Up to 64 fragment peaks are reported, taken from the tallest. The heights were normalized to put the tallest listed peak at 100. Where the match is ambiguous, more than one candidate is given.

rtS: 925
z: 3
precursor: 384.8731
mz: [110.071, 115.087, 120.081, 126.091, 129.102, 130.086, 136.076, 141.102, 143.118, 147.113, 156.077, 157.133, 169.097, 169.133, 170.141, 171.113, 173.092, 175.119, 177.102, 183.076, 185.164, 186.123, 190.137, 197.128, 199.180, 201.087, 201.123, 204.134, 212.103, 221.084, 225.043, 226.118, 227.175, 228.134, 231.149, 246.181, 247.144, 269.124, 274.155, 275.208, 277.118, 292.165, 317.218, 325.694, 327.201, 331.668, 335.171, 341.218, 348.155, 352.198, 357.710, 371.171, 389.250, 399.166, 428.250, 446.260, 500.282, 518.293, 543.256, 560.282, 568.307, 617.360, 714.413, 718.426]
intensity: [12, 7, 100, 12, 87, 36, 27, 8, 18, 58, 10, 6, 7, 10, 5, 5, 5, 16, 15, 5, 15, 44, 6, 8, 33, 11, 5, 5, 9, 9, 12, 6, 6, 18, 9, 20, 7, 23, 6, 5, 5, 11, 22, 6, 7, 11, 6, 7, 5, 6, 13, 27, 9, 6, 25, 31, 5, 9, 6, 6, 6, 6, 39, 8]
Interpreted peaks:
ion	m/z
immonium F	120.081
y1-H2O	129.102
y1	147.113
y1-NH3	130.086
y4	446.260
immonium Y	136.076
y4-H2O	428.250
PNG internal	269.124
y3	317.218
y2	246.181
b2	292.165
b5-NH3	543.256
b5	560.282
b2-H2O	274.155
FEA internal	348.155
Likeliest peptide: KYPNGFEAVK
Certainty: 99%
Runners-up: -
Formula: C54H81N13O15 | Error: -0.0 ppm | Intensity explained: 47% | Bond coverage: 6 of 9 | Precursor neutral mass: 1151.597 Da | Order taken from the database: K1-Y2, P3-G5

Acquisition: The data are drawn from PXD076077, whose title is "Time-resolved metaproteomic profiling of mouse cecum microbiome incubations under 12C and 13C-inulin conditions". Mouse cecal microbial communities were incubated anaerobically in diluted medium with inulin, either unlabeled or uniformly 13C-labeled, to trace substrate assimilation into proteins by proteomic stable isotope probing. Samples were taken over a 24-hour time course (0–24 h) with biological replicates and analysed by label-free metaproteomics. Enzyme used for proteolysis: trypsin. Spectra were recorded on Orbitrap Fusion using HCD fragmentation.